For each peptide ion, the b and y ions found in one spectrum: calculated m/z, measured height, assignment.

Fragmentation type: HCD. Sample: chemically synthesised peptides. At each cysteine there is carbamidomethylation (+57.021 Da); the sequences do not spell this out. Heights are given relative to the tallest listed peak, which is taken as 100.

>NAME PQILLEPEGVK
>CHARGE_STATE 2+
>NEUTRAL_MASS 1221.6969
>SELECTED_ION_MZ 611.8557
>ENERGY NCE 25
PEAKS
147.113: 6 [y1]
226.119: 100 [b2]
246.181: 1 [y2]
303.203: 7 [y3]
339.203: 54 [b3]
432.245: 1 [y4]
442.758: 1 [y8++]
452.287: 24 [b4]
529.298: 25 [y5]
563.329: 8 [y10++]
565.371: 10 [b5]
658.341: 24 [y6]
694.413: 9 [b6]
771.425: 33 [y7]
884.509: 46 [y8]
920.509: 1 [b8]
977.530: 2 [b9]
997.593: 63 [y9]
1076.599: 2 [b10]
1125.651: 5 [y10]

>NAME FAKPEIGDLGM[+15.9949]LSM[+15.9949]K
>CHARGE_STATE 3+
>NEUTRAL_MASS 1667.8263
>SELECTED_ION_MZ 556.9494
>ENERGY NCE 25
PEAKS
147.113: 15 [y1]
219.113: 11 [b2]
294.148: 6 [y2]
321.153: 10 [y5++]
343.697: 5 [b6++]
347.208: 5 [b3]
349.664: 19 [y6++]
372.208: 4 [b7++]
381.180: 26 [y3]
406.206: 27 [y7++]
429.721: 50 [b8++]
463.720: 9 [y8++]
486.263: 16 [b9++]
492.230: 6 [y9++]
494.264: 30 [y4]
514.774: 7 [b10++]
548.772: 6 [y10++]
573.303: 16 [b5]
588.292: 11 [b11++]
641.300: 19 [y5]
644.834: 3 [b12++]
661.820: 9 [y12++]
686.387: 15 [b6]
698.321: 100 [y6]
725.868: 17 [y13++]
743.409: 7 [b7]
761.386: 12 [y14++]
811.405: 14 [y7]
858.436: 64 [b8]
926.432: 7 [y8]
971.520: 9 [b9]
983.454: 8 [y9]

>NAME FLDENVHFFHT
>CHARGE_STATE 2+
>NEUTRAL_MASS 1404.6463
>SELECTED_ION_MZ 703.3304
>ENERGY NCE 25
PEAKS
120.066: 3 [y1]
257.124: 26 [y2]
261.160: 35 [b2]
376.187: 23 [b3]
404.193: 17 [y3]
501.738: 2 [b8++]
505.229: 8 [b4]
515.741: 15 [y8++]
551.261: 37 [y4]
573.254: 61 [y9++]
575.272: 2 [b9++]
619.272: 9 [b5]
629.796: 81 [y10++]
643.801: 79 [b10++]
688.320: 65 [y5]
718.341: 21 [b6]
787.389: 19 [y6]
855.400: 28 [b7]
901.432: 29 [y7]
1002.468: 19 [b8]
1030.474: 17 [y8]
1145.501: 100 [y9]
1149.536: 32 [b9]
1258.585: 6 [y10]

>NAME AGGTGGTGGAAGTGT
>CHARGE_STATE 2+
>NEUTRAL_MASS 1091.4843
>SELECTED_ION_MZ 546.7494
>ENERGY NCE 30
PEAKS
120.066: 79 [y1]
129.066: 25 [b2]
177.087: 100 [y2]
186.087: 34 [b3]
278.135: 17 [y3]
287.135: 55 [b4]
335.156: 24 [y4]
344.156: 30 [b5]
401.178: 11 [b6]
406.193: 19 [y5]
477.230: 5 [y6]
502.226: 20 [b7]
534.252: 5 [y7]
559.247: 5 [b8]
591.273: 10 [y8]
616.269: 10 [b9]
687.306: 33 [b10]
692.321: 3 [y9]
758.343: 15 [b11]
806.364: 4 [y11]
815.364: 17 [b12]
916.412: 12 [b13]
973.433: 6 [b14]

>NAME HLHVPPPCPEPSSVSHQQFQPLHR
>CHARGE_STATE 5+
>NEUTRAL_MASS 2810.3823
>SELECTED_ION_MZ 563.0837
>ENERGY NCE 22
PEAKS
175.119: 2 [y1]
244.142: 2 [b4++]
251.150: 1 [b2]
261.661: 7 [y4++]
292.669: 14 [b5++]
312.178: 4 [y2]
313.494: 2 [b8+++]
341.195: 11 [b6++]
345.845: 2 [b9+++]
388.209: 4 [b3]
388.859: 8 [b10+++]
389.722: 2 [b7++]
425.262: 2 [y3]
450.220: 2 [b12+++]
469.737: 77 [b8++]
487.278: 26 [b4]
518.263: 4 [b9++]
522.315: 45 [y4]
527.283: 2 [y8++]
541.265: 4 [b15+++]
549.950: 85 [y14+++]
582.785: 27 [b10++]
584.330: 2 [b5]
592.964: 2 [y15+++]
625.315: 92 [y16+++]
631.311: 2 [b11++]
639.329: 8 [y10++]
650.373: 2 [y5]
672.323: 3 [b18+++]
678.659: 8 [y17+++]
688.863: 3 [y11++]
711.009: 24 [y18+++]
718.343: 3 [b13++]
721.346: 4 [b19+++]
732.379: 10 [y12++]
743.360: 16 [y19+++]
775.895: 9 [y13++]
824.421: 100 [y14++]
937.469: 5 [y16++]
938.466: 5 [b8]

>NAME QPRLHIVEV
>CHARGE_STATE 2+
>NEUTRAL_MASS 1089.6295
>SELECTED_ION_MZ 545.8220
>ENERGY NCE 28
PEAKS
118.086: 17 [y1]
247.129: 13 [y2]
316.685: 58 [b5++]
346.197: 20 [y3]
373.227: 95 [b6++]
422.761: 63 [b7++]
487.283: 100 [b8++]
632.363: 94 [b5]
745.447: 74 [b6]
844.515: 50 [b7]

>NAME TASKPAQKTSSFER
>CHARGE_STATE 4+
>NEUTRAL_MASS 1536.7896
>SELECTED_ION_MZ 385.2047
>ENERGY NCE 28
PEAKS
173.092: 10 [b2]
175.119: 7 [y1]
226.119: 3 [y3++]
304.162: 9 [y2]
313.151: 2 [y5++]
384.200: 6 [y10+++]
426.898: 5 [y11+++]
427.722: 3 [y7++]
451.230: 7 [y3]
455.909: 10 [y12+++]
479.588: 31 [y13+++]
491.751: 4 [y8++]
527.270: 7 [y9++]
538.262: 10 [y4]
575.796: 100 [y10++]
625.294: 17 [y5]
639.844: 6 [y11++]
683.360: 2 [y12++]
726.342: 19 [y6]
854.437: 9 [y7]
982.495: 2 [y8]

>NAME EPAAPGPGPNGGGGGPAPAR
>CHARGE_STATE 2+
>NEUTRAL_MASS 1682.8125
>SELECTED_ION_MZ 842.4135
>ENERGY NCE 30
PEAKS
175.119: 3 [y1]
227.103: 2 [b2]
246.156: 1 [y2]
298.140: 5 [b3]
343.209: 7 [y3]
369.177: 7 [b4]
504.254: 3 [y12++]
511.299: 1 [y5]
523.251: 1 [b6]
581.292: 30 [y14++]
609.802: 8 [y15++]
625.342: 2 [y7]
658.329: 100 [y16++]
693.847: 13 [y17++]
739.385: 3 [y9]
796.406: 7 [y10]
1007.502: 7 [y12]
1064.523: 4 [y13]
1161.576: 12 [y14]
1218.597: 7 [y15]
1315.650: 38 [y16]

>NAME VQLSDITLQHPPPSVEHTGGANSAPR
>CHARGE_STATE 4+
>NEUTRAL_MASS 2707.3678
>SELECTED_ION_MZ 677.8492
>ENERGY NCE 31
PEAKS
175.119: 3 [y1]
228.134: 86 [b2]
272.172: 3 [y2]
341.218: 10 [b3]
415.709: 1 [y9++]
428.250: 1 [b4]
430.241: 2 [y4]
484.239: 14 [y10++]
525.262: 9 [y16+++]
543.277: 1 [b5]
544.284: 3 [y5]
548.760: 3 [y11++]
570.948: 3 [y17+++]
613.635: 3 [y18+++]
615.321: 2 [y6]
641.810: 2 [y13++]
651.329: 5 [y19+++]
672.342: 6 [y7]
685.012: 14 [y20+++]
690.337: 7 [y14++]
722.707: 12 [y21+++]
729.364: 24 [y8]
738.863: 21 [y15++]
760.385: 2 [b22+++]
761.049: 7 [y22+++]
787.390: 100 [y16++]
790.060: 34 [y23+++]
827.754: 68 [y24+++]
830.411: 21 [y9]
855.919: 17 [y17++]
919.948: 3 [y18++]
967.470: 6 [y10]
976.490: 4 [y19++]
1027.014: 5 [y20++]
1096.513: 3 [y11]
1184.586: 2 [y23++]
1379.666: 2 [y14]
1573.772: 1 [y16]

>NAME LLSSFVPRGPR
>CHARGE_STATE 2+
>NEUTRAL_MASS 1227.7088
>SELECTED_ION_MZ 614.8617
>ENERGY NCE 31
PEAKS
175.119: 62 [y1]
227.175: 95 [b2]
272.172: 11 [y2]
291.677: 13 [y5++]
314.207: 14 [b3]
329.193: 31 [y3]
341.211: 10 [y6++]
414.746: 13 [y7++]
458.262: 28 [y8++]
501.778: 67 [y9++]
548.308: 10 [b5]
558.320: 81 [y10++]
582.347: 86 [y5]
681.415: 14 [y6]
828.484: 13 [y7]
900.530: 14 [b8]
915.516: 28 [y8]
1002.548: 100 [y9]
1054.604: 28 [b10]

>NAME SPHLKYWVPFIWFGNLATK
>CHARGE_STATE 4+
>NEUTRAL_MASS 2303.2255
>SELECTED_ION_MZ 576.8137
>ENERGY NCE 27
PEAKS
147.113: 5 [y1]
248.160: 5 [y2]
319.198: 7 [y3]
322.151: 3 [b3]
375.711: 19 [y7++]
432.282: 5 [y4]
435.235: 4 [b4]
468.751: 11 [y8++]
506.274: 6 [b8++]
546.325: 10 [y5]
554.801: 9 [b9++]
603.346: 100 [y6]
628.335: 59 [b10++]
684.877: 67 [b11++]
686.365: 7 [b17+++]
750.414: 100 [y7]
777.916: 20 [b12++]
936.494: 29 [y8]
1011.541: 15 [b8]
1368.746: 4 [b11]

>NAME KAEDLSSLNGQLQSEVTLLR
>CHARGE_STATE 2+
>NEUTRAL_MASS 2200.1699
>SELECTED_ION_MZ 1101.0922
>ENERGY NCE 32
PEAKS
175.119: 52 [y1]
200.139: 12 [b2]
288.203: 25 [y2]
329.182: 35 [b3]
401.287: 18 [y3]
444.209: 64 [b4]
502.335: 45 [y4]
557.293: 45 [b5]
601.403: 33 [y5]
644.325: 27 [b6]
730.446: 15 [y6]
731.357: 19 [b7]
817.478: 62 [y7]
844.441: 33 [b8]
945.536: 52 [y8]
958.484: 27 [b9]
1015.505: 8 [b10]
1058.620: 58 [y9]
1143.564: 15 [b11]
1186.679: 20 [y10]
1243.700: 87 [y11]
1256.648: 11 [b12]
1357.743: 100 [y12]
1384.707: 8 [b13]
1470.828: 33 [y13]
1557.859: 56 [y14]
1644.891: 67 [y15]
1757.976: 24 [y16]
1873.003: 13 [y17]

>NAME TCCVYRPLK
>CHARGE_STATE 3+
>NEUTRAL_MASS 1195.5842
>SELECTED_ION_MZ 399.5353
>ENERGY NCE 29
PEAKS
147.113: 35 [y1]
260.197: 5 [y2]
262.086: 15 [b2]
338.711: 6 [y5++]
357.250: 13 [y3]
388.245: 17 [y6++]
420.678: 6 [b6++]
422.116: 4 [b3]
468.260: 100 [y7++]
513.351: 12 [y4]
548.276: 96 [y8++]
676.414: 47 [y5]
775.482: 19 [y6]
935.513: 4 [y7]